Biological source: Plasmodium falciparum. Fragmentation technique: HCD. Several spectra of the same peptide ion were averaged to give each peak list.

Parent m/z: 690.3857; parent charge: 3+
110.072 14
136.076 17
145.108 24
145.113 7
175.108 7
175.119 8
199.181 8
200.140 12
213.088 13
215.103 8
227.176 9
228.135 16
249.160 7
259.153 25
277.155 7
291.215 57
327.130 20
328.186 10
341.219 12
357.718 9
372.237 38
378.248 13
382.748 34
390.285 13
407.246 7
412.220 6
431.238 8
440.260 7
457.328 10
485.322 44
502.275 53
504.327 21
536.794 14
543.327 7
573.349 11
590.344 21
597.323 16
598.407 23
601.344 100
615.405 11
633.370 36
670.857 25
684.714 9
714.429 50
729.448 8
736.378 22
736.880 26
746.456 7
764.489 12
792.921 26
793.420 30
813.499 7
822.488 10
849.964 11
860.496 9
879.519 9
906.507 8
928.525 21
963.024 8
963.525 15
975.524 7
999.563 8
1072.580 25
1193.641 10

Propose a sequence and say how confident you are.
(itraq4)-NLIIMFGQEDNK(itraq4)SK(itraq4)
How sure: 99%

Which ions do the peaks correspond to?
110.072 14 ?
136.076 17 ?
145.108 24 cleaved tag
145.113 7 ?
175.108 7 ?
175.119 8 ?
199.181 8 ?
200.140 12 ?
213.088 13 ?
215.103 8 ?
227.176 9 ?
228.135 16 ?
249.160 7 ?
259.153 25 b1
277.155 7 ?
291.215 57 y1
327.130 20 ?
328.186 10 ?
341.219 12 ?
357.718 9 ?
372.237 38 b2
378.248 13 y2
382.748 34 y4²⁺
390.285 13 ?
407.246 7 ?
412.220 6 ?
431.238 8 ?
440.260 7 y5²⁺
457.328 10 a3
485.322 44 b3
502.275 53 internal-DNK(itraq4)
504.327 21 ?
536.794 14 ?
543.327 7 ?
573.349 11 ?
590.344 21 ?
597.323 16 y8²⁺
598.407 23 b4
601.344 100 ?
615.405 11 ?
633.370 36 ?
670.857 25 y9²⁺
684.714 9 parent-NH3³⁺
714.429 50 ?
729.448 8 b5
736.378 22 y10²⁺
736.880 26 y10²⁺ isotope
746.456 7 ?
764.489 12 y4
792.921 26 y11²⁺
793.420 30 y11²⁺ isotope
813.499 7 ?
822.488 10 ?
849.964 11 ?
860.496 9 ?
879.519 9 y5
906.507 8 ?
928.525 21 ?
963.024 8 ?
963.525 15 ?
975.524 7 ?
999.563 8 ?
1072.580 25 ?
1193.641 10 y8

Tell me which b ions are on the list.
b1, b2, b3, b4 and b5.